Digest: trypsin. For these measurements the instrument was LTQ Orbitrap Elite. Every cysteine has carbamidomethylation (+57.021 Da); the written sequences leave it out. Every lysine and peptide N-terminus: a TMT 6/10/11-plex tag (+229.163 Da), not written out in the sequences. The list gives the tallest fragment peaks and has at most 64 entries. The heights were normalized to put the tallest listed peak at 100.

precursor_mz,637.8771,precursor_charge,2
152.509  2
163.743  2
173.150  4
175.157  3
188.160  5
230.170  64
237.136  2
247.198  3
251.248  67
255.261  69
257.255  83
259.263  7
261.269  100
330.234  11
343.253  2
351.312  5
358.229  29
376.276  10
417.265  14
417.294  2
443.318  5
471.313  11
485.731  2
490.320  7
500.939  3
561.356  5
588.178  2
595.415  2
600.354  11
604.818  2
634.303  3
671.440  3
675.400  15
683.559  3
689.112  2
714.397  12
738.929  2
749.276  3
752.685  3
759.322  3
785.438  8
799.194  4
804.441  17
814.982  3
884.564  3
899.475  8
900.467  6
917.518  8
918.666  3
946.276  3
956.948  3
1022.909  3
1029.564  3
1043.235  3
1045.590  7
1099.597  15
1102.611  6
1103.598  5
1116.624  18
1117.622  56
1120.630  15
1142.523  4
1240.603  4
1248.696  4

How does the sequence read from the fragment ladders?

The precursor at m/z 637.8771, charge 2+, has a neutral mass of 1273.740 Da.

y ions in order from the C-terminus, measured from water plus a proton (19.018):
y1 376.276: +357.258 = K(+229.16)
y2 490.320: +114.044 = N
y3 561.356: +71.036 = A
y4 675.400: +114.044 = N
y5 804.441: +129.041 = E
y6 917.518: +113.077 = L/I
Delta (MH+ - last y): 357.23 = Q with the terminal +229.16

b series (read from the N-terminus; start 1.007, a proton):
b1 358.229: +357.222 = Q with the terminal +229.16
b2 471.313: +113.084 = L/I
b3 600.354: +129.041 = E
b4 714.397: +114.043 = N
b5 785.438: +71.041 = A
b6 899.475: +114.037 = N
Gap between the last b ion and the whole peptide (MH+, less water): 357.26 = K(+229.16)

The sequence assigned to this spectrum is QIENANK, and its computed mass is 1273.740 Da. Note that the steps do not separate L from I.

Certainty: 99%
Annotation:
m/z 230.170: whole tag
m/z 330.234: a1+
m/z 358.229: b1+
m/z 376.276: y1+
m/z 443.318: a2+
m/z 471.313: b2+
m/z 490.320: y2+
m/z 561.356: y3+
m/z 600.354: b3+
m/z 675.400: y4+
m/z 714.397: b4+
m/z 785.438: b5+
m/z 804.441: y5+
m/z 899.475: b6+
m/z 917.518: y6+